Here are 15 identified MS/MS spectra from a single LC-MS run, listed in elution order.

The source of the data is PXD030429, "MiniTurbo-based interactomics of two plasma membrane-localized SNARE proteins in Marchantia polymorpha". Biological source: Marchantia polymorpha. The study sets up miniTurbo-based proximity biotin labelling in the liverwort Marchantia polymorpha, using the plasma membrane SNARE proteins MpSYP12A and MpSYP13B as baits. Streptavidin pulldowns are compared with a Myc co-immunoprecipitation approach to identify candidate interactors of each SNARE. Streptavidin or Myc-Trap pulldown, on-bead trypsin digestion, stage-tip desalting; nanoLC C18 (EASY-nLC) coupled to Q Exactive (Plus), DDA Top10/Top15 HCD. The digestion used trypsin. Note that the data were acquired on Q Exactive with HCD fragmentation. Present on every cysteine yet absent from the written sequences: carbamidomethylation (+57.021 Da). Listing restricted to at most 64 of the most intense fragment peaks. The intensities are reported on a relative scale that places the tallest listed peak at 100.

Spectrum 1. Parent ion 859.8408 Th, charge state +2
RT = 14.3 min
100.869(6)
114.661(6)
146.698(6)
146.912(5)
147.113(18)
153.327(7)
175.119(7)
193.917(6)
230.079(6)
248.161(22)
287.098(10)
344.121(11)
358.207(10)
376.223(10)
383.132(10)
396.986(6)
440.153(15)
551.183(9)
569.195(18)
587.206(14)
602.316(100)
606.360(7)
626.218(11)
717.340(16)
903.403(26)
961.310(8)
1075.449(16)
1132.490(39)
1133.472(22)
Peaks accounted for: [(147.11, "y1"), (248.16, "y2"), (376.22, "y3"), (602.32, "y5"), (717.34, "y6"), (903.40, "y8"), (1075.45, "y10"), (1132.49, "y11"), (230.08, "b3"), (287.10, "b4"), (344.12, "b5"), (587.21, "b8"), (358.21, "y3-H2O"), (383.13, "b6-H2O"), (440.15, "b7-H2O"), (569.20, "b8-H2O"), (626.22, "b9-H2O")]
Likeliest peptide: DGGGGGGEGGDGEDPEQTK (prob. 99%)
Modified residues: none
Matched intensity: 79%
Bonds covered: 11 of 18

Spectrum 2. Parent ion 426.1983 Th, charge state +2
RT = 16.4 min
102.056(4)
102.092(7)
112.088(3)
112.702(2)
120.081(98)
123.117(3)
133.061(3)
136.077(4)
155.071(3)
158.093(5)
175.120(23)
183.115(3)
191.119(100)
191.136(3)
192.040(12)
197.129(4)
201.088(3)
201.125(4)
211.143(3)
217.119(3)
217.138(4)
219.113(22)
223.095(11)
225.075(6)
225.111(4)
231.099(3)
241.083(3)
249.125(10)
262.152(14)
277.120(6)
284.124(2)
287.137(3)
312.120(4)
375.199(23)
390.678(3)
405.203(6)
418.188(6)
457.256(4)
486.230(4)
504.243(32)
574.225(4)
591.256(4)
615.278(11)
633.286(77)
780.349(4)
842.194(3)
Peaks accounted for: [(175.12, "y1"), (375.20, "y3"), (504.24, "y4"), (633.29, "y5"), (780.35, "y6"), (390.68, "y6²⁺"), (219.11, "b2"), (158.09, "y1-NH3"), (287.14, "y2-NH3"), (486.23, "y4-H2O"), (615.28, "y5-H2O"), (191.12, "a2"), (201.09, "int EA"), (249.13, "int FE-CO"), (277.12, "int FE"), (102.06, "immonium E"), (112.09, "immonium R-NH3"), (120.08, "immonium F")]
Likeliest peptide: AFEEAER (prob. 99%)
Modified residues: none
Matched intensity: 77%
Bonds covered: 5 of 6

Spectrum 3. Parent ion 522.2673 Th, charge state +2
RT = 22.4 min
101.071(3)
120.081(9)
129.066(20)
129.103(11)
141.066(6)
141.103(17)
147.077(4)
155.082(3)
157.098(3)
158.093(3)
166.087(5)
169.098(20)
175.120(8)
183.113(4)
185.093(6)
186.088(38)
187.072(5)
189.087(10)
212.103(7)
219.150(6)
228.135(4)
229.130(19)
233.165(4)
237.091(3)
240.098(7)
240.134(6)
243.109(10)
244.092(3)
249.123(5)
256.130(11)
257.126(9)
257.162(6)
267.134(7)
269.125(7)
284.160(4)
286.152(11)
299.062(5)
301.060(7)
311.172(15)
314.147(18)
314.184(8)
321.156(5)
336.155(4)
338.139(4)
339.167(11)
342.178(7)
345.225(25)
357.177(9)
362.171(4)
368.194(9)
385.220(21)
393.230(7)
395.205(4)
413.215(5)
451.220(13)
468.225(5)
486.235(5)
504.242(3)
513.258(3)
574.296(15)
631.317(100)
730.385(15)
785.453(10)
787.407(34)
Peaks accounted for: [(175.12, "y1"), (345.23, "y3"), (574.30, "y6"), (631.32, "y7"), (730.39, "y8"), (787.41, "y9"), (129.07, "b2"), (186.09, "b3"), (257.13, "b4"), (314.15, "b5"), (413.22, "b6"), (395.21, "b6-H2O"), (101.07, "a2"), (158.09, "a3"), (229.13, "a4"), (286.15, "a5"), (385.22, "a6"), (513.26, "precursor-H2O²⁺"), (129.10, "int GV-CO"), (157.10, "int GV"), (228.14, "int AGV"), (243.11, "int GGAG")]
Likeliest peptide: AGGAGVGGGDGLR (prob. 99%)
Modified residues: none
Matched intensity: 56%
Bonds covered: 8 of 12

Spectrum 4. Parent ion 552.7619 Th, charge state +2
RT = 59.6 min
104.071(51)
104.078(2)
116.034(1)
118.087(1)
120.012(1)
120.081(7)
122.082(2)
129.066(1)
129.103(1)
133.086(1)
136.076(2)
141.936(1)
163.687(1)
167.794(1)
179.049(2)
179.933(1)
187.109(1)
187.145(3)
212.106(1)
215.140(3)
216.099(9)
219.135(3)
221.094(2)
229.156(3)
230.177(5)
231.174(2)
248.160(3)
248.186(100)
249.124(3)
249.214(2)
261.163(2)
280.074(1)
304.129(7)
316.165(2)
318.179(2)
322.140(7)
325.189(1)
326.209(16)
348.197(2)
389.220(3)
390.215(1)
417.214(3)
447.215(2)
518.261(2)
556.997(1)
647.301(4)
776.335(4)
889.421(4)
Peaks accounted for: [(318.18, "y3"), (447.22, "y4"), (518.26, "y5"), (647.30, "y6"), (776.34, "y7"), (889.42, "y8"), (216.10, "b2"), (129.10, "y1-H2O")]
Likeliest peptide: TNLEEAEGNK (prob. 90%)
Modified residues: none
Matched intensity: 10%
Bonds covered: 6 of 9

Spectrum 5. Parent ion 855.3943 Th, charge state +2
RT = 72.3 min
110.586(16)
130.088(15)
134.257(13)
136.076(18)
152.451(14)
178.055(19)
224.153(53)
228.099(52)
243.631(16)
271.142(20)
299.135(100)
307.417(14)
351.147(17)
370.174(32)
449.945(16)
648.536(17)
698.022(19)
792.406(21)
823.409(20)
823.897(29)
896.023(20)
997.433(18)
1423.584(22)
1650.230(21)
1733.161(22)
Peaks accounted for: [(792.41, "y6"), (228.10, "b2"), (299.14, "b3"), (370.17, "b4"), (130.09, "y1-NH3"), (271.14, "a3")]
Likeliest peptide: (ac)-ANAASGM(ox)AVSDECKLK (prob. 90%)
Modified residues: acetylation on the N-terminus and oxidation on M7
Matched intensity: 39%
Bonds covered: 4 of 15

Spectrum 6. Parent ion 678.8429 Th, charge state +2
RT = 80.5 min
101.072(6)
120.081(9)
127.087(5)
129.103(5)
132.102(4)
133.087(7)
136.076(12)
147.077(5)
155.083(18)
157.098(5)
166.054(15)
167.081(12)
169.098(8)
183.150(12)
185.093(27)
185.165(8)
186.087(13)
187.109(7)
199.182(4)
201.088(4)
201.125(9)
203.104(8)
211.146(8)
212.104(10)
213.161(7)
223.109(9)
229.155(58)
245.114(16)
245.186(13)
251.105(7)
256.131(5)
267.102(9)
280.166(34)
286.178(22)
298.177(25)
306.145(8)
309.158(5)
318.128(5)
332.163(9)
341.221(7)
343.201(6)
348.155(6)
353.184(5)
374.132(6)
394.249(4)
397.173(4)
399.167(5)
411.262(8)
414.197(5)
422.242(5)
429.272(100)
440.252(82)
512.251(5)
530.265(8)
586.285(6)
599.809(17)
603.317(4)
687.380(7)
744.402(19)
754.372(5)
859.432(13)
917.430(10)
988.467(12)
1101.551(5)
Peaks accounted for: [(687.38, "y6"), (744.40, "y7"), (859.43, "y8"), (988.47, "y9"), (1101.55, "y10"), (599.81, "y11²⁺"), (256.13, "b3"), (101.07, "immonium Q")]
Likeliest peptide: TGPLEDGPSIQSR (prob. 90%)
Modified residues: none
Matched intensity: 10%
Bonds covered: 6 of 12

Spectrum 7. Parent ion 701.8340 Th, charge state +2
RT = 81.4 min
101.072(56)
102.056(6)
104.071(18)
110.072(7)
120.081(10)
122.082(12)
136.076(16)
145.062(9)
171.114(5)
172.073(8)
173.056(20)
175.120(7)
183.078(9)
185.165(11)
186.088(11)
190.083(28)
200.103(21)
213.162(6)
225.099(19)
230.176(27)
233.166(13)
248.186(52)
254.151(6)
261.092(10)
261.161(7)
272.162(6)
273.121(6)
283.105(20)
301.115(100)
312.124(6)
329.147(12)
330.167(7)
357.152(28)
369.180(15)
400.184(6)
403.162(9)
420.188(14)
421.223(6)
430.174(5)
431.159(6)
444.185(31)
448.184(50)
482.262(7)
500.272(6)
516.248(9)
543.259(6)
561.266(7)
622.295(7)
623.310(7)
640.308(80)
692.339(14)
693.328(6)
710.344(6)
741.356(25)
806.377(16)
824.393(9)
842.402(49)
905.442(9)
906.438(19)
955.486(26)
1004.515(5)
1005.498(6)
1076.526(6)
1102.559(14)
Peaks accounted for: [(357.15, "y4"), (444.19, "y5"), (543.26, "y6"), (640.31, "y7"), (741.36, "y8"), (842.40, "y9"), (955.49, "y10"), (1102.56, "y11"), (173.06, "b2"), (301.12, "b3"), (448.18, "b4"), (561.27, "b5"), (622.30, "y7-H2O"), (824.39, "y9-H2O"), (283.11, "b3-H2O"), (430.17, "b4-H2O"), (431.16, "b4-NH3"), (145.06, "a2"), (273.12, "a3"), (420.19, "a4"), (693.33, "precursor-NH3²⁺"), (186.09, "int GQ"), (225.10, "int SH"), (233.17, "int FI-CO"), (261.16, "int FI"), (421.22, "int PVSH"), (101.07, "immonium Q"), (110.07, "immonium H"), (120.08, "immonium F")]
Likeliest peptide: DGQFITTPVSHSGG (prob. 99%)
Modified residues: none
Matched intensity: 61%
Bonds covered: 9 of 13

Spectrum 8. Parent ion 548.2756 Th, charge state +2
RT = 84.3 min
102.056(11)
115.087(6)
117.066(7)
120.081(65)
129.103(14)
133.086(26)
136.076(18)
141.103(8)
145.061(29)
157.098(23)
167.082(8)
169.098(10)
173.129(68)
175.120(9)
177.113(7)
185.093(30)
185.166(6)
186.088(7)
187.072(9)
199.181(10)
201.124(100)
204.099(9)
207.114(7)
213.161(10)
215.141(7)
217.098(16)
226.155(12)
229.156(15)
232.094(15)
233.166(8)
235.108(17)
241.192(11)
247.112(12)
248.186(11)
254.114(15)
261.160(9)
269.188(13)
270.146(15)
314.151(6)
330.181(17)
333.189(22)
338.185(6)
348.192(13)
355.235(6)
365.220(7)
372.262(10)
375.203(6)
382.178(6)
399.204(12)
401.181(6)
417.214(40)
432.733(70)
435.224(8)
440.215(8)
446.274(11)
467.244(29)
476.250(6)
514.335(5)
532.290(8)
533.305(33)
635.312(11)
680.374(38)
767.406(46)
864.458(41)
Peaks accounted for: [(175.12, "y1"), (333.19, "y3"), (446.27, "y4"), (533.31, "y5"), (680.37, "y6"), (767.41, "y7"), (864.46, "y8"), (432.73, "y8²⁺"), (476.25, "y9²⁺"), (145.06, "b2"), (232.09, "b3"), (375.20, "y7-H2O²⁺"), (467.24, "y9-H2O²⁺"), (117.07, "a2"), (204.10, "a3"), (330.18, "int FSI-H2O"), (348.19, "int FSI"), (435.22, "int SFSI"), (120.08, "immonium F")]
Likeliest peptide: SGSPSFSIGTR (prob. 99%)
Modified residues: none
Matched intensity: 42%
Bonds covered: 8 of 10

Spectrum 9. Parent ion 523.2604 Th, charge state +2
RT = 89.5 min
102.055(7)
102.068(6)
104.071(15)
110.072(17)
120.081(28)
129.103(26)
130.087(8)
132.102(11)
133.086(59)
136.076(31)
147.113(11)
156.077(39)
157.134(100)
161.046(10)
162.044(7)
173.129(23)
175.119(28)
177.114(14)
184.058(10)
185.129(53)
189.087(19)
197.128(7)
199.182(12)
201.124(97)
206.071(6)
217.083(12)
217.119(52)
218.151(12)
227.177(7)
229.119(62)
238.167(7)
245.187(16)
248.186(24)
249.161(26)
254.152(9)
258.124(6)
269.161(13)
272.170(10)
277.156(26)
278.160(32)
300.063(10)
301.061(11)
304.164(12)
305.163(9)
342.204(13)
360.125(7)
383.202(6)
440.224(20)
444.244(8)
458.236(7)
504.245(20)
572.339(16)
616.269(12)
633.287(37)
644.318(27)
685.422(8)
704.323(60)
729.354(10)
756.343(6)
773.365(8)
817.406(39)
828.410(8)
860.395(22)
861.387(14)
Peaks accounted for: [(175.12, "y1"), (304.16, "y2"), (504.25, "y4"), (633.29, "y5"), (704.32, "y6"), (817.41, "y7"), (229.12, "b2"), (342.20, "b3"), (201.12, "a2"), (102.06, "immonium E")]
Likeliest peptide: DLLAEAEER (prob. 99%)
Modified residues: none
Matched intensity: 28%
Bonds covered: 6 of 8

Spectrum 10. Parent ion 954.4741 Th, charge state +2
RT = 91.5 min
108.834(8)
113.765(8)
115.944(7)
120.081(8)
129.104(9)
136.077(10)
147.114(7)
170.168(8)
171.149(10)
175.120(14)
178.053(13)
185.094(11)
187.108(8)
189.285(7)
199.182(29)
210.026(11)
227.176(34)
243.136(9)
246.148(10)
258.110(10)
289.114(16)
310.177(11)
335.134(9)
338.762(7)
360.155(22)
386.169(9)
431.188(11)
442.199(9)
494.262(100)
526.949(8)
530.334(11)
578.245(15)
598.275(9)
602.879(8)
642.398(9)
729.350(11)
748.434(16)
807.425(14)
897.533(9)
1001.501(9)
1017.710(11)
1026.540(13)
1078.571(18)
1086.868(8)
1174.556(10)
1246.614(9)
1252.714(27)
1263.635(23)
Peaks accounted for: [(147.11, "y1"), (310.18, "y2"), (494.26, "y4"), (807.43, "y7"), (1078.57, "y10"), (1263.64, "y12"), (289.11, "b3"), (360.16, "b4"), (431.19, "b5"), (129.10, "y1-H2O"), (1246.61, "y12-NH3"), (258.11, "int AAD"), (136.08, "immonium Y")]
Likeliest peptide: SSNAADVNASALAEIPSYK (prob. 99%)
Modified residues: none
Matched intensity: 39%
Bonds covered: 9 of 18

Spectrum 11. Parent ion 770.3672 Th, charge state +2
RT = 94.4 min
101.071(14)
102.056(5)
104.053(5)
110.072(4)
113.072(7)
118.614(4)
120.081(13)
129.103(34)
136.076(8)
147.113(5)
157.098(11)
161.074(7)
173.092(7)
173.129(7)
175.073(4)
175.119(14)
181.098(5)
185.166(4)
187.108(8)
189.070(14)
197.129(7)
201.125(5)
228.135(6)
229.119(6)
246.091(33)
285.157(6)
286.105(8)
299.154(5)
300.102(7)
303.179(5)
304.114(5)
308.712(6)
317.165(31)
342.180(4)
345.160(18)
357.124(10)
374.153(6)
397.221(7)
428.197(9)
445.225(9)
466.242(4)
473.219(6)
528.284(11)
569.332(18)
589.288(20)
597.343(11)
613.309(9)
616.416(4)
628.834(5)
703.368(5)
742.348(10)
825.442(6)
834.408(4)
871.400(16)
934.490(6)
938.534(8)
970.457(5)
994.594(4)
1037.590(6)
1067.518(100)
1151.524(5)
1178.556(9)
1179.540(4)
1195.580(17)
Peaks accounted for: [(175.12, "y1"), (303.18, "y2"), (466.24, "y3"), (613.31, "y4"), (742.35, "y5"), (871.40, "y6"), (970.46, "y7"), (1067.52, "y8"), (1195.58, "y9"), (189.07, "b2"), (246.09, "b3"), (345.16, "b4"), (473.22, "b5"), (1178.56, "y9-NH3"), (589.29, "y9-H2O²⁺"), (161.07, "a2"), (317.17, "a4"), (445.23, "a5"), (129.10, "int GV-CO"), (157.10, "int GV"), (197.13, "int PV"), (201.13, "int VE-CO"), (228.14, "int VQ"), (229.12, "int VE"), (285.16, "int GVQ"), (101.07, "immonium Q"), (102.06, "immonium E"), (104.05, "immonium M"), (120.08, "immonium F"), (136.08, "immonium Y")]
Likeliest peptide: GMGVQPVEEFYQR (prob. 99%)
Modified residues: none
Matched intensity: 67%
Bonds covered: 11 of 12

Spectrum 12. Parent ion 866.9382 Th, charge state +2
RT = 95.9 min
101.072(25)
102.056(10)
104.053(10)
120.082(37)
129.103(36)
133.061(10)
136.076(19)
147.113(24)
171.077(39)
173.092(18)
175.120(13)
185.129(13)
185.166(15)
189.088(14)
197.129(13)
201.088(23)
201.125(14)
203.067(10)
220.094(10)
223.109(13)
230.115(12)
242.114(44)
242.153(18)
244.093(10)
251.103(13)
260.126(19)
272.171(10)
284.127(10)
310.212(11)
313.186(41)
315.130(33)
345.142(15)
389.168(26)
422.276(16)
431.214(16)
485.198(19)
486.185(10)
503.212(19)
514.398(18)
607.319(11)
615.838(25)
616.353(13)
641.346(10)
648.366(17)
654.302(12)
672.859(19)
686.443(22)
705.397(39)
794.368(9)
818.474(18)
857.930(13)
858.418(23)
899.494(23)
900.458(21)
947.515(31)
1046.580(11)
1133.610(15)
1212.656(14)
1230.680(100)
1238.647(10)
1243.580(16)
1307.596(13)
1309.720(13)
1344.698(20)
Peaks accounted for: [(147.11, "y1"), (422.28, "y3"), (648.37, "y5"), (705.40, "y6"), (818.47, "y7"), (947.52, "y8"), (1046.58, "y9"), (1133.61, "y10"), (1230.68, "y11"), (615.84, "y11²⁺"), (1344.70, "y12"), (672.86, "y12²⁺"), (189.09, "b2"), (260.13, "b3"), (389.17, "b4"), (503.21, "b5"), (129.10, "y1-H2O"), (1212.66, "y11-H2O"), (607.32, "y11-NH3²⁺"), (171.08, "b2-H2O"), (242.11, "b3-H2O"), (485.20, "b5-H2O"), (486.19, "b5-NH3"), (857.93, "precursor-H2O²⁺"), (858.42, "precursor-NH3²⁺"), (173.09, "int AE-CO"), (201.09, "int AE"), (244.09, "int EN"), (315.13, "int AEN"), (102.06, "immonium E"), (120.08, "immonium F")]
Likeliest peptide: TSAENPSVELGPEFKK (prob. 99%)
Modified residues: none
Matched intensity: 61%
Bonds covered: 12 of 15

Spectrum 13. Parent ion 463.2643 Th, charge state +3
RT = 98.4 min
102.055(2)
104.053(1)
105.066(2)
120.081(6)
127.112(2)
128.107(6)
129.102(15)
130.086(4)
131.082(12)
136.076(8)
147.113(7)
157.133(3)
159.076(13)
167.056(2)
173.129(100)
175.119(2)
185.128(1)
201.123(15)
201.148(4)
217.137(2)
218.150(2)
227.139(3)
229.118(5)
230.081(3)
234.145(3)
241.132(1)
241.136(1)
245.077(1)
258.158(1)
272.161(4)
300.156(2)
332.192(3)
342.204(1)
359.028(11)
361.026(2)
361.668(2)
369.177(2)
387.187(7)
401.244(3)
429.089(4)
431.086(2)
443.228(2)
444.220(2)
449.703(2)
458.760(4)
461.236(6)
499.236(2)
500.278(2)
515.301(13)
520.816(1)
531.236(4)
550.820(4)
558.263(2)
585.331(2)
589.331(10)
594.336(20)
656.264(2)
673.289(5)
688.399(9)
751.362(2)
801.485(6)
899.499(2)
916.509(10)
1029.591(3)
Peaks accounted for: [(147.11, "y1"), (218.15, "y2"), (332.19, "y3"), (461.24, "y4"), (589.33, "y5"), (688.40, "y6"), (801.49, "y7"), (401.24, "y7²⁺"), (916.51, "y8"), (458.76, "y8²⁺"), (1029.59, "y9"), (515.30, "y9²⁺"), (550.82, "y10²⁺"), (594.34, "y11²⁺"), (201.12, "b2"), (129.10, "y1-H2O"), (130.09, "y1-NH3"), (443.23, "y4-H2O"), (585.33, "y11-H2O²⁺"), (173.13, "a2"), (131.08, "int SA-CO"), (157.13, "int AL-CO"), (159.08, "int SA"), (185.13, "int AL"), (229.12, "int LD"), (272.16, "int ISA"), (300.16, "int ALD"), (342.20, "int LDL"), (387.19, "int SALD"), (102.06, "immonium E")]
Likeliest peptide: SISALDLVKENAK (prob. 99%)
Modified residues: none
Matched intensity: 74%
Bonds covered: 11 of 12
Another precursor seems to contribute: TREGNDLYM(ox)EMKESK/4 at m/z 462.46, with y2 234.15, b2 258.16, b4 444.22, b5 558.26, b6 673.29, y6 751.36

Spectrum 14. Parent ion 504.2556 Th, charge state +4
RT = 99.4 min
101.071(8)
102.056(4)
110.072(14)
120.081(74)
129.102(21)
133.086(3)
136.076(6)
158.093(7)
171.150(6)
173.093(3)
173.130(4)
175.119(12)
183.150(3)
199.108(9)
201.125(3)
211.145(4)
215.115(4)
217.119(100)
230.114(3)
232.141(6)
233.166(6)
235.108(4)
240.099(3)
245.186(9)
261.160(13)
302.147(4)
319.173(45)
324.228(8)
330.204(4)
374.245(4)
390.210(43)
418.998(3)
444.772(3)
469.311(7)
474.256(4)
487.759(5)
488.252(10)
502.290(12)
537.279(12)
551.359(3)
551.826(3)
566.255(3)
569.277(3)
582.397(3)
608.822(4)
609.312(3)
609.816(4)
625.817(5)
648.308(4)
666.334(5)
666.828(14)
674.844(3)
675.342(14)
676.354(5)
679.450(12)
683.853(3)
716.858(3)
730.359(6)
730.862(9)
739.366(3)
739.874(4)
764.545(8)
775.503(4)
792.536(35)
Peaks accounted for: [(175.12, "y1"), (232.14, "y2"), (319.17, "y3"), (390.21, "y4"), (537.28, "y5"), (675.34, "b12²⁺"), (739.37, "b13²⁺"), (158.09, "y1-NH3"), (215.12, "y2-NH3"), (302.15, "y3-NH3"), (648.31, "y6-NH3"), (240.10, "b2-H2O"), (487.76, "b9-H2O²⁺"), (488.25, "b9-NH3²⁺"), (608.82, "b11-H2O²⁺"), (609.31, "b11-NH3²⁺"), (666.33, "b12-H2O²⁺"), (666.83, "b12-NH3²⁺"), (730.36, "b13-H2O²⁺"), (730.86, "b13-NH3²⁺"), (101.07, "a1"), (230.11, "a2"), (102.06, "immonium E"), (110.07, "immonium H"), (120.08, "immonium F"), (739.87, "b13²⁺ isotope")]
Likeliest peptide: QEGLKLDAHLEDQFASGR (prob. 90%)
Modified residues: none
Matched intensity: 49%
Bonds covered: 6 of 17

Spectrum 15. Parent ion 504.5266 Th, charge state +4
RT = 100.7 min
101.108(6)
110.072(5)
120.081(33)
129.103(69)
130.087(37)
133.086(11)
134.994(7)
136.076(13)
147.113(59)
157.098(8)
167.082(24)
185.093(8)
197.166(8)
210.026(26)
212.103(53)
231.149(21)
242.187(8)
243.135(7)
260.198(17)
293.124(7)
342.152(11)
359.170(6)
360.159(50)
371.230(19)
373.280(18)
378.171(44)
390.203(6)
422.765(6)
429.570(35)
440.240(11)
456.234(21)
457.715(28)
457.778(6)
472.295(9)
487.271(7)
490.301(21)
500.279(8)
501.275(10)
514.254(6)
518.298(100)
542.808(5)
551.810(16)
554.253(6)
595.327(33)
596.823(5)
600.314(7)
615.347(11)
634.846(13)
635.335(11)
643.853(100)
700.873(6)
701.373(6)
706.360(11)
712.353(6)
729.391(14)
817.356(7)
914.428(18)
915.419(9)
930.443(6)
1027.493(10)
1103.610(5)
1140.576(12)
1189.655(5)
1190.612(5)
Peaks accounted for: [(147.11, "y1"), (260.20, "y2"), (373.28, "y3"), (422.77, "y7²⁺"), (551.81, "y9²⁺"), (1189.66, "y10"), (595.33, "y10²⁺"), (643.85, "y11²⁺"), (429.57, "y11³⁺"), (700.87, "y12²⁺"), (242.19, "b2"), (371.23, "b3"), (518.30, "b4"), (615.35, "b5"), (729.39, "b6"), (129.10, "y1-H2O"), (130.09, "y1-NH3"), (542.81, "y9-H2O²⁺"), (634.85, "y11-H2O²⁺"), (635.34, "y11-NH3²⁺"), (501.28, "b4-NH3"), (101.11, "a1"), (490.30, "a4"), (157.10, "int PS-CO"), (167.08, "int PS-H2O"), (185.09, "int PS"), (212.10, "int PN"), (243.14, "int IE"), (359.17, "int FPN"), (390.20, "int IEF"), (120.08, "immonium F"), (701.37, "y12²⁺ isotope")]
Likeliest peptide: KIEFPNPSEESRLDILK (prob. 99%)
Modified residues: none
Matched intensity: 65%
Bonds covered: 11 of 16